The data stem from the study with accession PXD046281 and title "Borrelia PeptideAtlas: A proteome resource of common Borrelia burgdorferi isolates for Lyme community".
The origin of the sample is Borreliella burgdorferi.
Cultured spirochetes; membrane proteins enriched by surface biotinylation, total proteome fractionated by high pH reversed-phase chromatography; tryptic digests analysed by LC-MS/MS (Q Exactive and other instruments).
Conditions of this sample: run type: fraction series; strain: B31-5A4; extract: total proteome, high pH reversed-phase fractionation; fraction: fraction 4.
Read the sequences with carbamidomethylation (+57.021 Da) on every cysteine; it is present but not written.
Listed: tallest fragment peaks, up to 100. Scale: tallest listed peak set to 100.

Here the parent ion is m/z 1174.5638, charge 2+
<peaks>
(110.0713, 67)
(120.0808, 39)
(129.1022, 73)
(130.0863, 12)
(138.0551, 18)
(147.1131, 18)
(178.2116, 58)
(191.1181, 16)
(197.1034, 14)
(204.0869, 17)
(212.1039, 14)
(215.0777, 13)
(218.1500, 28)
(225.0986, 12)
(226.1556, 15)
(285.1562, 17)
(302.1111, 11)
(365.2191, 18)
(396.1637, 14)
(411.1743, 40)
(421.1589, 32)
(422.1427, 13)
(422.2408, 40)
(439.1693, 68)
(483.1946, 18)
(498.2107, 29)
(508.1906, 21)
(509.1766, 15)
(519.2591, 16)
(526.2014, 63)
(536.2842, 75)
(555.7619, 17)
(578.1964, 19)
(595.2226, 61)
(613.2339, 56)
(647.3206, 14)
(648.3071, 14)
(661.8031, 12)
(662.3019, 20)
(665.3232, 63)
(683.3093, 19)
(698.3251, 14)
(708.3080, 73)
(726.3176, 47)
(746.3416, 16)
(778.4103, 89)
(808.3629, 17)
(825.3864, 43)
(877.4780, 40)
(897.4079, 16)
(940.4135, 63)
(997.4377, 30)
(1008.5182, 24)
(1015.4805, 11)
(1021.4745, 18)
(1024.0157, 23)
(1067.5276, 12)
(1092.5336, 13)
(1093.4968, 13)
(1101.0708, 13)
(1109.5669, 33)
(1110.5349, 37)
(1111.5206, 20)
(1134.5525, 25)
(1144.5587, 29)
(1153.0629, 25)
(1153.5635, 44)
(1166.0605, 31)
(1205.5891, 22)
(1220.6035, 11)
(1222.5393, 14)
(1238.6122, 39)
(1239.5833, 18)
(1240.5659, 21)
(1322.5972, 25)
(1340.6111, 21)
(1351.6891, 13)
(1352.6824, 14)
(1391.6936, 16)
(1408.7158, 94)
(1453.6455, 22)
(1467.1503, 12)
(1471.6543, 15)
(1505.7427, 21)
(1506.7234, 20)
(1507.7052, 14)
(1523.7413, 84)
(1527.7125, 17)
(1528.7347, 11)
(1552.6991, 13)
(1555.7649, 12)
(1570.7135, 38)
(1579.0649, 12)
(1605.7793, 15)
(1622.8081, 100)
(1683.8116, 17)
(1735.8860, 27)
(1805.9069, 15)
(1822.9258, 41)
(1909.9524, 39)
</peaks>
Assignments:
y1 +K: 147.1131
y2 +A: 218.1500
y3 +F: 365.2191
y4 +G: 422.2408
y5 +N: 536.2842
y6 +E: 665.3232
y7 +L: 778.4103
y8 +V: 877.4780
y9 +M: 1008.5182
y10 +T: 1109.5669
y11 +E: 1238.6122
y12 +L: 1351.6891
y13 +G: 1408.7158
y14 +D: 1523.7413
y15 +V: 1622.8081
y16 +I: 1735.8860
y17 +S: 1822.9258
y18 +S: 1909.9524
y19 2+ +H: 1024.0157
y20 2+ +S: 1067.5276
b4: 439.1693
b5 +S: 526.2014
b6 +S: 613.2339
b7 +I: 726.3176
b8 +V: 825.3864
b9 +D: 940.4135
b10 +G: 997.4377
b11 +L: 1110.5349
b11 2+: 555.7619
b12 +E: 1239.5833
b13 +T: 1340.6111
b14 +M: 1471.6543
b15 +V: 1570.7135
b16 +L: 1683.8116
y1-H2O: 129.1022
y1-NH3: 130.0863
y5-NH3: 519.2591
y6-H2O: 647.3206
y6-NH3: 648.3071
y11-H2O: 1220.6035
y13-NH3: 1391.6936
y14-H2O: 1505.7427
y14-NH3: 1506.7234
y15-NH3: 1605.7793
y17-NH3: 1805.9069
y19-NH3 2+: 1015.4805
b4-H2O: 421.1589
b4-NH3: 422.1427
b5-H2O: 508.1906
b5-NH3: 509.1766
b6-H2O: 595.2226
b7-H2O: 708.3080
b8-NH3: 808.3629
b11-NH3: 1093.4968
b12-NH3: 1222.5393
b13-H2O: 1322.5972
b13-H2O 2+: 661.8031
b13-NH3 2+: 662.3019
b14-H2O: 1453.6455
b15-H2O: 1552.6991
parent-NH3 2+: 1166.0605
int(SH-CO): 197.1034
int(SH): 225.0986
immonium H: 110.0713
immonium F: 120.0808
b11 iso1: 1111.5206
b12 iso1: 1240.5659
y12 iso1: 1352.6824
y14-NH3 iso1: 1507.7052
Leading candidate: [+42.0106]-GN[+0.9840]SHSSIVDGLETMVLENGFAK
Match confidence: almost certain
Next best: none
Modified residues: acetylation on the N-terminus and deamidation on N2
Calculated mass: 2347.1002 Da
Matched intensity: 78%
Neutral mass: 2347.113 Da
Stretches of unproven order: G1-N2